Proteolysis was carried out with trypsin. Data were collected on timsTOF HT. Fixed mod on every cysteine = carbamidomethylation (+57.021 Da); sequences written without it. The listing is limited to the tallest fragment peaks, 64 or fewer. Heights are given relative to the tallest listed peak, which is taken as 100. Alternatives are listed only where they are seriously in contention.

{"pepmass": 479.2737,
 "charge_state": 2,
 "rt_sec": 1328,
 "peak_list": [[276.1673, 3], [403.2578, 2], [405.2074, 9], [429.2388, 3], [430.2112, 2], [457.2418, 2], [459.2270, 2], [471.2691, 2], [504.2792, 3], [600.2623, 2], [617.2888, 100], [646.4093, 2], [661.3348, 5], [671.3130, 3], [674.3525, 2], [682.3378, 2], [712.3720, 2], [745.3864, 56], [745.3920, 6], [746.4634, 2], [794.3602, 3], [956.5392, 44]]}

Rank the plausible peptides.
VIKPDETR (confidence 95%)

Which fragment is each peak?
* 276.1673 = y2
* 405.2074 = y3
* 617.2888 = y5
* 745.3864 = y6
* 600.2623 = y5-NH3

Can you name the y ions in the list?
y2, y3, y5 and y6.

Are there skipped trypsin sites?
None present.

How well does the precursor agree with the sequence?
Calculated m/z 479.2718 implies an error of +3.9 ppm.

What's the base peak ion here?
The peak at m/z 617.2888 comes from y5, that is, the last 5 residues (PDETR), charge 1+.